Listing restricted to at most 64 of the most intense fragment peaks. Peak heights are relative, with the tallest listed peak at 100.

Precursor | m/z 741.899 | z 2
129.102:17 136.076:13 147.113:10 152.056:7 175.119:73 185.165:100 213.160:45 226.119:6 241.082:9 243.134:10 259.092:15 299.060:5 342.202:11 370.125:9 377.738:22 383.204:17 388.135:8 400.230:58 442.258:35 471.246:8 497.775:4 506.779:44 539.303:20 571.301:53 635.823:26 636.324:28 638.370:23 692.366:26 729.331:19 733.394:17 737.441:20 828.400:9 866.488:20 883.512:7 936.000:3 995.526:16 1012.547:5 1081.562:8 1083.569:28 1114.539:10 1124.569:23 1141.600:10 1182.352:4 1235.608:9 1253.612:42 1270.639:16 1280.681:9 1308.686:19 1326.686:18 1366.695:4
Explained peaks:
- 175.12: y(1)+ +R
- 400.23: y(3)+ +PQ
- 377.74: y(6)++ +VVR
- 883.51: y(7)+ +E
- 442.26: y(7)++
- 1012.55: y(8)+ +E
- 506.78: y(8)++
- 1141.60: y(9)+ +E
- 571.30: y(9)++
- 1270.64: y(10)+ +E
- 635.82: y(10)++
- 692.37: y(11)++ +I
- 213.16: b(2)+ +VI
- 342.20: b(3)+ +E
- 471.25: b(4)+ +E
- 729.33: b(6)+ +EE
- 828.40: b(7)+ +V
- 1083.57: b(9)+ +VR
- 1308.69: b(11)+ +PQ
- 383.20: y(3)-NH3+
- 539.30: y(4)-NH3+
- 638.37: y(5)-NH3+
- 737.44: y(6)-NH3+
- 866.49: y(7)-NH3+
- 995.53: y(8)-NH3+
- 497.78: y(8)-H2O++
- 1124.57: y(9)-NH3+
- 1253.61: y(10)-NH3+
- 1366.70: y(11)-NH3+
- 185.17: a(2)+
- 1280.68: a(11)+
- 226.12: int. PQ
- 241.08: int. EE-H2O
- 243.13: int. IE
- 259.09: int. EE
- 370.13: int. EEE-H2O
- 388.14: int. EEE
- 636.32: y(10)++ M+1
Top hit: VIEEEEVVRPQR (99%)
Mods: none; Share of listed intensity explained: 88%; Bond coverage: 9 of 11; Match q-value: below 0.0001; Species: Homo sapiens; Residues the ladder does not order: V8-R9, P10-Q11

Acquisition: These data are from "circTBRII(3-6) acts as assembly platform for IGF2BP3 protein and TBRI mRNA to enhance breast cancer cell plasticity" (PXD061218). Source organism: Homo sapiens. Experimental condition: strain: MDA-MB-231; material: cell lysate; extract: RNA pull-down with biotinylated antisense probe, on-bead tryptic digest. Proteins were proteolysed with trypsin. Measured on Orbitrap Exploris 480 (HCD).